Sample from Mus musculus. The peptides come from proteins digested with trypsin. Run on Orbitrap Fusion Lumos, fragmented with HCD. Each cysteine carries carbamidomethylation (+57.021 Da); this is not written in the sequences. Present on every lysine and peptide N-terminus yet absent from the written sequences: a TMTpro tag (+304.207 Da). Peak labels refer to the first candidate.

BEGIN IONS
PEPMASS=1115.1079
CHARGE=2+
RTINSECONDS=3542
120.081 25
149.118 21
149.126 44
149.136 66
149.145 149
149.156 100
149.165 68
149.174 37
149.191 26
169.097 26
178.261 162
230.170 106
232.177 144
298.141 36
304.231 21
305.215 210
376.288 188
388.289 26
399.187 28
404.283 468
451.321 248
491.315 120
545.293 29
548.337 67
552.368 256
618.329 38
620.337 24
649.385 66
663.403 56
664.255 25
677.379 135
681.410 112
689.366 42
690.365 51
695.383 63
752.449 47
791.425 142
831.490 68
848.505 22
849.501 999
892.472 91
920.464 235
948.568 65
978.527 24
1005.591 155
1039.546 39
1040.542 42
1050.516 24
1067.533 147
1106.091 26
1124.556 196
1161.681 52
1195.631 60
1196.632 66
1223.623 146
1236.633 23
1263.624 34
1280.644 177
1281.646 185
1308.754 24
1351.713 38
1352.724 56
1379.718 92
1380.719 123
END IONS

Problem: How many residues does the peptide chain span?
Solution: A total of 16 residues.

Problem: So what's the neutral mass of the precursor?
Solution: Evaluating 2 × (m/z − 1.00728) gives 2228.201 Da.

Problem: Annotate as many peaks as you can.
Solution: intact tag (305.215); a1 (376.288); b1 (404.283); y1 (451.321); b2 (491.315); y2 (552.368); y3-H2O (663.403); y3 (681.410); y6 (948.568); b10 (1281.646); y10 (1352.724)

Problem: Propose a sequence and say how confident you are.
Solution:
1) VSDSLATESSPAVETK (95%)
Another precursor seems to contribute: VSGENEFGVGVPAETK, charge 2, m/z 1114.61; its peaks: b3 (548.337); b4 (677.379); y4 (752.449); b5 (791.425); y5 (849.501); b6 (920.464); y7 (1005.591); b7 (1067.533); b8 (1124.556); y9 (1161.681); b9 (1223.623); b10 (1280.644); y10 (1308.754); b11 (1379.718)